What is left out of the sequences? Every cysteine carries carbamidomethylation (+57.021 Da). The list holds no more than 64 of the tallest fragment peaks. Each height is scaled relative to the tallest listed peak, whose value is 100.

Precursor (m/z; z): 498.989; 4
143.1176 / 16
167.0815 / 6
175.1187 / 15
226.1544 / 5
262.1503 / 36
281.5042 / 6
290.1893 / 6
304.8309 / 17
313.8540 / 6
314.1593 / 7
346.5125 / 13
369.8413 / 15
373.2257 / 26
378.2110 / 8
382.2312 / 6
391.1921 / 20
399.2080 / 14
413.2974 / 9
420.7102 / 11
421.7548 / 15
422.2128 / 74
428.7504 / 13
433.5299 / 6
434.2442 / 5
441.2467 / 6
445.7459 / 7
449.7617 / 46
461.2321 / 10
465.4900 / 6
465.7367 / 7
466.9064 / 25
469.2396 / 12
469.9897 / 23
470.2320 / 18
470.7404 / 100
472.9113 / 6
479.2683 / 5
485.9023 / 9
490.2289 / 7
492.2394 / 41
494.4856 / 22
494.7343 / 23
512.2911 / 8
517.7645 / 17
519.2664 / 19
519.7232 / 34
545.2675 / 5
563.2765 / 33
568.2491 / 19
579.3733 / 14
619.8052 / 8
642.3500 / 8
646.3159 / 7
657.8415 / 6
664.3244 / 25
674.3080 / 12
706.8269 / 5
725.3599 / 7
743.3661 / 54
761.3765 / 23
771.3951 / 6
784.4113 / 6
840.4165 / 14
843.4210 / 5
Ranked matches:
- KRKPS[+79.9663]PS[+79.9663]PPPPTATESR | 99%
Elemental formula: C79H135N25O31P2 | Theoretical neutral mass: 1991.9231 Da | Share of listed intensity explained: 61% | From protein: SWI/SNF complex subunit SMARCC1 (Smarcc1, P97496)
Labelled peaks:
143.1176 / 16 ?
167.0815 / 6 ?
175.1187 / 15 y1
226.1544 / 5 int(KP)
262.1503 / 36 y2
281.5042 / 6 ?
290.1893 / 6 b5-H3PO4++
304.8309 / 17 ?
313.8540 / 6 ?
314.1593 / 7 ?
346.5125 / 13 ?
369.8413 / 15 ?
373.2257 / 26 ?
378.2110 / 8 ?
382.2312 / 6 ?
391.1921 / 20 y3
399.2080 / 14 ?
413.2974 / 9 b3
420.7102 / 11 y8-H2O++
421.7548 / 15 ?
422.2128 / 74 b7-H3PO4++
428.7504 / 13 ?
433.5299 / 6 ?
434.2442 / 5 ?
441.2467 / 6 ?
445.7459 / 7 ?
449.7617 / 46 ?
461.2321 / 10 ?
465.4900 / 6 ?
465.7367 / 7 ?
466.9064 / 25 ?
469.2396 / 12 y9-H2O++
469.9897 / 23 ?
470.2320 / 18 ?
470.7404 / 100 b8-H3PO4++
472.9113 / 6 ?
479.2683 / 5 ?
485.9023 / 9 ?
490.2289 / 7 ?
492.2394 / 41 y4
494.4856 / 22 p-H2O++++
494.7343 / 23 p-NH3++++
512.2911 / 8 ?
517.7645 / 17 y10-H2O++
519.2664 / 19 b9-H3PO4++
519.7232 / 34 b8++
545.2675 / 5 y5-H2O
563.2765 / 33 y5
568.2491 / 19 b9++
579.3733 / 14 b5-H3PO4
619.8052 / 8 ?
642.3500 / 8 ?
646.3159 / 7 y6-H2O
657.8415 / 6 ?
664.3244 / 25 y6
674.3080 / 12 ?
706.8269 / 5 b12-H2O++
725.3599 / 7 ?
743.3661 / 54 y7-H2O
761.3765 / 23 y7
771.3951 / 6 ?
784.4113 / 6 ?
840.4165 / 14 y8-H2O
843.4210 / 5 b7-H3PO4

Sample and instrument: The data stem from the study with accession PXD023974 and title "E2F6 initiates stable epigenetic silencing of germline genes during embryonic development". The sample is from Mus musculus. MS/MS acquired on Q Exactive Plus.